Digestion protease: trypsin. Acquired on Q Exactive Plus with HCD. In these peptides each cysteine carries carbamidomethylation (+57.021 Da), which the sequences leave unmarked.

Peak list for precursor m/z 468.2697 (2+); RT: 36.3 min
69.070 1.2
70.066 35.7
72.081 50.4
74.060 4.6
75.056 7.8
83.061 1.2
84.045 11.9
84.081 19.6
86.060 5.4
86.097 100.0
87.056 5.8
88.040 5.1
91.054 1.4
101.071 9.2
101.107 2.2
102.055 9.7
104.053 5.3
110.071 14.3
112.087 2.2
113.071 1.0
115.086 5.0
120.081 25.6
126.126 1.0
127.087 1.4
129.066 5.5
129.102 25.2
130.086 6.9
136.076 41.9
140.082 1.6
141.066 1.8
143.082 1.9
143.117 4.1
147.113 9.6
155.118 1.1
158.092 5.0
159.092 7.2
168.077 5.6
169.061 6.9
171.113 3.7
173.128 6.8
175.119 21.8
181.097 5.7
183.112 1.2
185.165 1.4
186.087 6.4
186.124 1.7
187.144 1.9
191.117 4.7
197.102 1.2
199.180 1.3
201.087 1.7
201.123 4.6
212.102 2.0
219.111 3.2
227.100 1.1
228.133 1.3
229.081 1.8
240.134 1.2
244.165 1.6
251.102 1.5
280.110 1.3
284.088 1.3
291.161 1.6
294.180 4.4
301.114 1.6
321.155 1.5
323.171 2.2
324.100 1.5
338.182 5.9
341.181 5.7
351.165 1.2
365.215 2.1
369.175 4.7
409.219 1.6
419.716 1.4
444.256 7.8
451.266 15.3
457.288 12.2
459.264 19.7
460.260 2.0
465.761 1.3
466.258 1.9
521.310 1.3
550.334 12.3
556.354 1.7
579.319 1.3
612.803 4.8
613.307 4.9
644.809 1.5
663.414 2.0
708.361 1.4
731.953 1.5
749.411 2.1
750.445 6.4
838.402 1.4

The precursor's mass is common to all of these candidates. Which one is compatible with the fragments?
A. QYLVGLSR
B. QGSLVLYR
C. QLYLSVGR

B fits best. For the b and y ions, the match counts are 1 for A, 7 for B and 1 for C.

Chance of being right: 0.99
What each peak is: V immonium = 72.081, Q-NH3 immonium = 84.045, L/I immonium = 86.097, a1 = 101.071, R-NH3 immonium = 112.087, Y immonium = 136.076, a2 = 158.092, b2-H2O = 168.077, b2-NH3 = 169.061, int SL-CO = 173.128, y1 = 175.119, int SL-H2O = 183.112, b2 = 186.087, int SL = 201.123, y2-NH3 = 321.155, y2 = 338.182, b4-NH3 = 369.175, y3 = 451.266, prec-H2O++ = 459.264, y4 = 550.334, y5 = 663.414, y6 = 750.445